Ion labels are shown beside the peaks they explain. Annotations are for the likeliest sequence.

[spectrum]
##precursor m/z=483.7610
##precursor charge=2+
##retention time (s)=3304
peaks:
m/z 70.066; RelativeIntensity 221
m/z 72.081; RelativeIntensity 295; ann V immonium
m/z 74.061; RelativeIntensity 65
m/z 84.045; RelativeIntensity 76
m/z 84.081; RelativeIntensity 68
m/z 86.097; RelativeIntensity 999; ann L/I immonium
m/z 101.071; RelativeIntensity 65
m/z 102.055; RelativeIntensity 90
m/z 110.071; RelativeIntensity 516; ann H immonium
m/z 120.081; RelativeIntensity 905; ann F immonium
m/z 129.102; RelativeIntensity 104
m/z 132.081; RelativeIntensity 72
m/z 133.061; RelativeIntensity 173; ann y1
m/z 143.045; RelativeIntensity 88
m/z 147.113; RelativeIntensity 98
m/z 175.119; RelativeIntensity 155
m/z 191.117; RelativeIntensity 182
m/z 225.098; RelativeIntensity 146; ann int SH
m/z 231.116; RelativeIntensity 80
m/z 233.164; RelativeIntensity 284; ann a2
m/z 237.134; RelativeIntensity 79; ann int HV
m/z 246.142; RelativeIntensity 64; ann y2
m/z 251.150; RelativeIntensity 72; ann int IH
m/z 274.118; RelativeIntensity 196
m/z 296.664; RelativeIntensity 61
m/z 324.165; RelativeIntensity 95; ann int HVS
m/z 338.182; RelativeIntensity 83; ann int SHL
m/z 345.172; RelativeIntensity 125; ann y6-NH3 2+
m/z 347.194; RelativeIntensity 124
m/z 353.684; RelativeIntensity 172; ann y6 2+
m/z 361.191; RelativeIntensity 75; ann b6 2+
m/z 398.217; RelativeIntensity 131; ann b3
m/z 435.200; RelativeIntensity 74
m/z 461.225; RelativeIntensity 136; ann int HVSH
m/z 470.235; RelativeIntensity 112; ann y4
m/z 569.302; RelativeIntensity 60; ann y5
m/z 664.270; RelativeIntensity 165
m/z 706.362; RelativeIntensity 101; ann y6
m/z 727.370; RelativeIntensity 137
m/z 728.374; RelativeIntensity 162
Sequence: FIHVSHLN, probability 0.98
Modified residues: none
Molecular formula: C45H67N13O11
Precursor error: -0.9 ppm
Explained intensity: 67%
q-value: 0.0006
Protein: NADH dehydrogenase [ubiquinone] 1 alpha subcomplex subunit 9, mitochondrial (Ndufa9, Q9DC69)
Neutral mass: 965.507 Da
Cleavage: one end was not made by the enzyme

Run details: The sample is from Mus musculus. The sample: genotype: wild type. Peptides were produced with trypsin as the protease. Instrument used: Q Exactive Plus. Fragmentation used: HCD.